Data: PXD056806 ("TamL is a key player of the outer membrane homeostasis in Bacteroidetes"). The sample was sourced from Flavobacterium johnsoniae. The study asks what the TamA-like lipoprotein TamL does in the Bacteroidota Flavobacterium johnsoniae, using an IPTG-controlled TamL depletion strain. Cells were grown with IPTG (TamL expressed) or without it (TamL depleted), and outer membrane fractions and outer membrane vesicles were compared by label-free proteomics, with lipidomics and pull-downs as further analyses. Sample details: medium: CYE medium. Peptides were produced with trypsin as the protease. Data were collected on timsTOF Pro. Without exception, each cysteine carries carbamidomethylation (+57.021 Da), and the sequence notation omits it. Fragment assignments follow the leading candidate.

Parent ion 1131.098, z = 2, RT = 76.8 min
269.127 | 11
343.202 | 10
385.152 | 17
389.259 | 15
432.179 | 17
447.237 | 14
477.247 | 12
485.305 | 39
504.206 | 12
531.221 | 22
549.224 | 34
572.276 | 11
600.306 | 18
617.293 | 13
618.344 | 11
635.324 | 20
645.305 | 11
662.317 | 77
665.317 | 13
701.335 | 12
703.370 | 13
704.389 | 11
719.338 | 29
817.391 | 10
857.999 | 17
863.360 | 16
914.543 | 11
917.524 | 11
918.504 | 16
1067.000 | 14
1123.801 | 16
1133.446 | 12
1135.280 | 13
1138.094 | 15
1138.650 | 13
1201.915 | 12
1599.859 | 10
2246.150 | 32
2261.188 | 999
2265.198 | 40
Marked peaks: {"y4": 485.305, "y6 +SM": 703.370, "y8 +TL": 917.524, "y15": 1599.859, "b6": 549.224, "b7 +I": 662.317, "b8 +G": 719.338, "b6-H2O": 531.221, "b8-H2O": 701.335}
First choice: FSGEGAIGPITSNLTLSMPIQK
Reliability: 0.90
PTMs: none
Protein match: TonB-dependent Receptor Plug Domain (SAMN05444388_101504, A0A1M5GPF1)
Residues: 378-399